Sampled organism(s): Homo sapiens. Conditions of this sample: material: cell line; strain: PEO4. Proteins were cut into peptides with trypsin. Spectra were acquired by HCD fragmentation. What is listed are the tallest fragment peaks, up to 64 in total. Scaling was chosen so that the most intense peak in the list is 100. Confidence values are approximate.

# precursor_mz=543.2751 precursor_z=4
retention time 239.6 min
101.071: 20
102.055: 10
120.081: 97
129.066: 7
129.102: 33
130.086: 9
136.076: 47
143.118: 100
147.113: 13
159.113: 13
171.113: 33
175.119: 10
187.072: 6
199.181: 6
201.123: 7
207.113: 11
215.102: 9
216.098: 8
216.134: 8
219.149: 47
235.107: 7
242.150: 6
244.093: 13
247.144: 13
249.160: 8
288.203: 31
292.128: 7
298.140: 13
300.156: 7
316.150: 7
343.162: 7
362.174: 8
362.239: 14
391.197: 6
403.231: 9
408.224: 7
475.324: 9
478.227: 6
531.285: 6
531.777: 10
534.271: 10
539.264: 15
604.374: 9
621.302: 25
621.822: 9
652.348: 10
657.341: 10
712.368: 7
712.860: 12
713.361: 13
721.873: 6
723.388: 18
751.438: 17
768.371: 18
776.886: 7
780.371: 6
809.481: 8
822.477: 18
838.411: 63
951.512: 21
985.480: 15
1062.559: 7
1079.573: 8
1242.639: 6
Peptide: GIVDQSQQAYQEAFEISKK isolated at M+1
Confidence: 90%
Theoretical neutral mass: 2168.0750 Da
Intensity explained: 69%
Bond coverage: 11 of 18
From protein: 14-3-3 protein zeta/delta (YWHAZ, P63104)
Organism: Homo sapiens
Observed mass: 2169.071 Da (M+1 peak)
Residues whose order the peaks leave open: G1-I2, V3-Q8, S17-K18
Interpreted peaks: 101.071 imm. Q, 102.055 imm. E, 120.081 imm. F, 129.102 y1-H2O, 130.086 y1-NH3, 136.076 imm. Y, 143.118 a2, 147.113 y1, 159.113 y4+++, 171.113 b2, 201.123 internal IS, 207.113 internal AY-CO, 215.102 internal VD, 216.098 internal QS, 216.134 internal SK, 235.107 internal AY, 244.093 internal DQ, 292.128 internal YQ, 343.162 internal VDQ, 362.239 y3, 403.231 y7-NH3++, 475.324 y4, 531.285 y9-H2O++, 531.777 y9-NH3++, 604.374 y5, 621.822 y10++, 657.341 y11++, 712.368 y12-H2O++, 712.860 y12-NH3++, 713.361 y12-NH3++ iso1, 751.438 y6, 776.886 y13-NH3++, 822.477 y7, 838.411 b8-H2O, 951.512 y8, 1062.559 y9-NH3, 1079.573 y9, 1242.639 y10